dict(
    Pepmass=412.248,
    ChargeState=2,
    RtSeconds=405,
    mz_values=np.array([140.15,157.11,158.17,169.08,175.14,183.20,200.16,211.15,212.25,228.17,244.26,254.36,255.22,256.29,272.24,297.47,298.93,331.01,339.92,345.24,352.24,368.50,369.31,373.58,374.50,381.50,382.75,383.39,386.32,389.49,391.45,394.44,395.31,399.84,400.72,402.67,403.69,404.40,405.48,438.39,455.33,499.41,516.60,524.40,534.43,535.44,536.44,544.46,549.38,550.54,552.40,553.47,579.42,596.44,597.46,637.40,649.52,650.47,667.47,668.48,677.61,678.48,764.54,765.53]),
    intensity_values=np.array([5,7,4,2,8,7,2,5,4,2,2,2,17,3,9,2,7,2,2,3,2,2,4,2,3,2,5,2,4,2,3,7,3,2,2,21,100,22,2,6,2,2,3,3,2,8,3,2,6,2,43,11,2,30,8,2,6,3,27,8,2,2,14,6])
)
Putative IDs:
1. RAPLNPR (0.99)
PTMs: none
Calculated monoisotopic mass: 822.4824 Da
Matched intensity: 63%
Backbone bonds with an ion: 5 of 6
Precursor neutral mass: 822.481 Da
Ion assignments:
- 403.69: precursor-H2O++
- 552.40: b5
- 596.44: y5
- 667.47: y6
- 255.22: y2-NH3
- 553.47: b5 13C
- 272.24: y2
- 597.46: y5 13C
- 535.44: b5-NH3
- 175.14: y1
- 668.48: y6 13C
- 438.39: b4
- 211.15: b2-NH3
- 386.32: y3
- 369.31: y3-NH3
- 536.44: b5-NH3 13C
- 524.40: a5
- 200.16: a2
- 534.43: b5-H2O
- 228.17: b2
- 579.42: y5-NH3

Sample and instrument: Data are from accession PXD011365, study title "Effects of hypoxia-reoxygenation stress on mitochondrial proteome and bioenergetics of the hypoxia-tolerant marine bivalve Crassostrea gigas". The sample originates from Magallana gigas. Sample conditions: material: gill mitochondria. Digestion was done with trypsin. Fragmentation = CID. Fragment m/z values are accurate only to about 0.5.